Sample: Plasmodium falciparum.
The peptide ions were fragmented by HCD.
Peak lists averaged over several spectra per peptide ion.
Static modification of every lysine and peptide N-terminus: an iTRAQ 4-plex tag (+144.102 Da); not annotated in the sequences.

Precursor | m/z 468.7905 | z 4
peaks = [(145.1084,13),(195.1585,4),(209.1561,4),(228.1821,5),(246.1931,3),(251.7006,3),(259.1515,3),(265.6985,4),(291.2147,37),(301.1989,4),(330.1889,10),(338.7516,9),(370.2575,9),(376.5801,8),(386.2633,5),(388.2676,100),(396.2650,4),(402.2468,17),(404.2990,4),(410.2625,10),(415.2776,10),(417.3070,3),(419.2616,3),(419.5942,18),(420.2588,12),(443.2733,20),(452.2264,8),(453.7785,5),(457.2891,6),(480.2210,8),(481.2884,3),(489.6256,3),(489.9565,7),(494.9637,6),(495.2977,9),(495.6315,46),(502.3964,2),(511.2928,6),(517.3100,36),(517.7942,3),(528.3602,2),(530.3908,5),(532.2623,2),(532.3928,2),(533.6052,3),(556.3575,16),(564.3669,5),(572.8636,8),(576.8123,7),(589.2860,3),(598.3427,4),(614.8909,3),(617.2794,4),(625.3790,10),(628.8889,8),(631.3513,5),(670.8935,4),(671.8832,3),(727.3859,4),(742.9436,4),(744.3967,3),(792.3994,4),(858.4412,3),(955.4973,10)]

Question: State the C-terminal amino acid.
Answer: Lysine [K].

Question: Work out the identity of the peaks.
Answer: 291.2147 = y1 +K | 388.2676 = y2 +P | 671.8832 = y9^2 | 417.3070 = b1 +K | 209.1561 = b1^2 | 530.3908 = b2 +I | 265.6985 = b2^2 | 564.3669 = b6^2 | 376.5801 = b6^3 | 628.8889 = b7^2 +E | 419.5942 = b7^3 | 457.2891 = b8^3 +L | 742.9436 = b9^2 +D | 495.6315 = b9^3 | 370.2575 = y2-H2O | 502.3964 = a2 | 598.3427 = int PNKN | 727.3859 = int PNKNE | 145.1084 = cleaved tag

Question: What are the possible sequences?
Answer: KIPNKNELDPK (99%)